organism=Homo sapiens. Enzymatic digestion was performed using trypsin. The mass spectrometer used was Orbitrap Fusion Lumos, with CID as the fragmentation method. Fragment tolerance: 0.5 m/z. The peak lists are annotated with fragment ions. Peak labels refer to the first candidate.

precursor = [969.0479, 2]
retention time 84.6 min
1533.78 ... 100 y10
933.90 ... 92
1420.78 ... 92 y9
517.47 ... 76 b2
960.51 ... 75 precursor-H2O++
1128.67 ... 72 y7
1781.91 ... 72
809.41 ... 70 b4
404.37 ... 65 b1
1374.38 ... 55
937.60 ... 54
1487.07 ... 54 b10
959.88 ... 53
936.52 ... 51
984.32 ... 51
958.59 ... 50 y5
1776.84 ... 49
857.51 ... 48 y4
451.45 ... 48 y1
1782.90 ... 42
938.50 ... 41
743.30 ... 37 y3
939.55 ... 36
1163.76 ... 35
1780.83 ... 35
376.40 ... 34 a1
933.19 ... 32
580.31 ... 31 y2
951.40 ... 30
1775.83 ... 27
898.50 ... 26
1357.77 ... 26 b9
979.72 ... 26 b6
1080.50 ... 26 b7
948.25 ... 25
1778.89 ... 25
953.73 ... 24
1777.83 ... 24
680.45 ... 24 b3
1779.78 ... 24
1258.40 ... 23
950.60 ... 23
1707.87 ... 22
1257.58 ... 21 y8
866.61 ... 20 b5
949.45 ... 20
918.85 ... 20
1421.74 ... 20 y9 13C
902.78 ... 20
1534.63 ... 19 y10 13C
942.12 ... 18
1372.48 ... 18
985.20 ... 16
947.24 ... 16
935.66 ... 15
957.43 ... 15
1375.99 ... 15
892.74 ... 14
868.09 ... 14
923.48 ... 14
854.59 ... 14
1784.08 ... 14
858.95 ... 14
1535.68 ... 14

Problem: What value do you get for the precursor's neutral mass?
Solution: It comes to 1936.081 Da, via (m/z − 1.00728) × 2.

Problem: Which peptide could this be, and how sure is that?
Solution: [TMTpro]-VIYEGLTNYEK[TMTpro]
ID confidence: very high

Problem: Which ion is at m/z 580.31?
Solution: The peak at m/z 580.31 belongs to y2, i.e. the last 2 residues (EK), charge 1+.

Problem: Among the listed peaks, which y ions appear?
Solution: y1, y2, y3, y4, y5, y7, y8, y9 and y10.